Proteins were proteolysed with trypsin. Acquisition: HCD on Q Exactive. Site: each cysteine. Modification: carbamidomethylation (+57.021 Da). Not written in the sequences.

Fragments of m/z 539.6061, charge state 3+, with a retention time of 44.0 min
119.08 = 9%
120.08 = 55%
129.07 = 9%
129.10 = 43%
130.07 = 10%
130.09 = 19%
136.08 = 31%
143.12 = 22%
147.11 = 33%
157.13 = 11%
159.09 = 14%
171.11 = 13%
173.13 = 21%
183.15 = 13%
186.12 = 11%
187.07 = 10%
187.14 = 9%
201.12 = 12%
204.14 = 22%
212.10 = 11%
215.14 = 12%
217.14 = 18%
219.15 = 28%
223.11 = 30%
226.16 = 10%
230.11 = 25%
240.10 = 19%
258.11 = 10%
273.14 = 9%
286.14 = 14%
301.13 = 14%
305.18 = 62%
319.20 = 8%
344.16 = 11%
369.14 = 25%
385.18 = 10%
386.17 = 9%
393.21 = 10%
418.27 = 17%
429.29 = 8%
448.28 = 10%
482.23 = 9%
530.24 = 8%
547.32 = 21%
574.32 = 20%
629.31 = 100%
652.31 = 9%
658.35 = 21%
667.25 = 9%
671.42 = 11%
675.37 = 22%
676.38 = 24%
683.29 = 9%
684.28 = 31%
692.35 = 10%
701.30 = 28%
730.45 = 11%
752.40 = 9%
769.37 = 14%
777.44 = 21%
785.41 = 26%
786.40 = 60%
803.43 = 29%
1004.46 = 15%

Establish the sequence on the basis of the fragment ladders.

With a charge of 3+, the precursor at m/z 539.6061 amounts to 1615.796 Da as a neutral molecule.

y ladder from the C-terminus, baseline water + proton = 19.018:
y1 147.11: +128.09 = K
y2 204.14: +57.03 = G
y3 305.18: +101.04 = T
y4 418.27: +113.09 = L/I
y5 547.32: +129.05 = E
y6 675.37: +128.05 = Q
y7 803.43: +128.06 = Q
Remaining mass between the last y ion and MH+: 813.37 = a gap, not read here

b series, read from the N-terminus, starting from a proton (1.007):
b2 230.11: +229.10 = a gap that may be Q + T (this step gives no order)
b3 344.16: +114.05 = N
b4 530.24: +186.08 = W
b6 701.30: +171.06 = a gap that may be G + N (this step gives no order)

From b 701.30, y 803.43 and the neutral mass: 113.08 = L/I

These singly charged ions give only part of the sequence: <229.10>NW<171.06>LQQELTGK. Mass does not tell L from I, so L stands for either.

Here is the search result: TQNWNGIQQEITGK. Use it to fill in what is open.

TQ weighs 229.106, for the gap of 229.10.
NG weighs 171.064, for the gap of 171.06.
Total: 1615.795 Da calculated, 1615.796 Da from the precursor.

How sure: 0.99
Fragment annotation: 147.11 y1+; 204.14 y2+; 305.18 y3+; 418.27 y4+; 547.32 y5+; 675.37 y6+; 803.43 y7+; 230.11 b2+; 344.16 b3+; 530.24 b4+; 701.30 b6+; 129.10 y1-H2O+; 130.09 y1-NH3+; 186.12 y2-H2O+; 201.12 y4-NH3++; 658.35 y6-NH3+; 785.41 y7-H2O+; 786.40 y7-NH3+; 393.21 y7-H2O++; 212.10 b2-H2O+; 683.29 b6-H2O+; 684.28 b6-NH3+; 386.17 internal QQE; 159.09 imm W